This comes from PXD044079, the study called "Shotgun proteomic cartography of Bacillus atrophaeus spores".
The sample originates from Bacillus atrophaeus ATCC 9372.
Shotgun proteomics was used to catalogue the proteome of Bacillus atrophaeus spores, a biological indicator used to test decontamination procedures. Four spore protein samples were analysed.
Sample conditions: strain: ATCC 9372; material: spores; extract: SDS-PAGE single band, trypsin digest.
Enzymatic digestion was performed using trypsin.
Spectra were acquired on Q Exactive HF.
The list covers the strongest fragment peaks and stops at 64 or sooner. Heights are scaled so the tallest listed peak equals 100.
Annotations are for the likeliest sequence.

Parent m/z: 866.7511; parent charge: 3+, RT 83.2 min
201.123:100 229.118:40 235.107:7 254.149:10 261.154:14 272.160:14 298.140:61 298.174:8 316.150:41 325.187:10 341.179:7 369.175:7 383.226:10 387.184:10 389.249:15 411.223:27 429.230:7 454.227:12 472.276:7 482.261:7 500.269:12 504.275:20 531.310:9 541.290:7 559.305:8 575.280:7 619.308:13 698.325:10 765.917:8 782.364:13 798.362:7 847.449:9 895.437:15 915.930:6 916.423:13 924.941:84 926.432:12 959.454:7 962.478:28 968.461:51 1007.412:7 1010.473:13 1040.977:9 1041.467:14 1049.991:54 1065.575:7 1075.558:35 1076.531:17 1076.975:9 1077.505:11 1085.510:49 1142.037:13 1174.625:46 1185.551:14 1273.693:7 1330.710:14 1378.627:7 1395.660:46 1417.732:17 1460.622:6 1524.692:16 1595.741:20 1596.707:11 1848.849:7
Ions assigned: 201.123 [a2+], 924.941 [y16++], 298.140 [b3-H2O+], 1049.991 [y18++], 968.461 [y17++], 1085.510 [y19++], 1395.660 [y11+], 316.150 [b3+], 229.118 [b2+], 411.223 [b4-H2O+], 1595.741 [y13+], 504.275 [y4+], 1524.692 [y12+], 389.249 [y3+], 895.437 [y7+], 1185.551 [y21++], 272.160 [int. SLA], 1041.467 [y18-NH3++], 261.154 [y2+], 782.364 [y6+], 1010.473 [y8+], 1142.037 [y20++], 916.423 [y16-NH3++], 619.308 [y5+], 454.227 [int. PGVAE], 500.269 [b5+], 698.325 [y11++], 254.149 [int. PGV], 325.187 [int. PGVA], 1076.975 [y19-NH3++], 1040.977 [y18-H2O++], 959.454 [y17-H2O++], 1848.849 [y16+], 235.107 [int. AY], 798.362 [y13++], 472.276 [a5+], 1378.627 [y11-NH3+], 482.261 [b5-H2O+], 429.230 [b4+], 341.179 [int. SPGV], 915.930 [y16-H2O++]
Candidates:
- DLSLAYSPGVAEPC(cam)KDIYDDKNK	0.99
Modified residues: carbamidomethylation on C14
Formula: C113H176N28O40S
Calculated mass: 2597.2319 Da
Bond coverage: 16 of 22
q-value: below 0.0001
Protein: NADP-dependent malic enzyme (Conversion of malate into pyruvate) (BATR1942_12395, A0ABN3ZC88)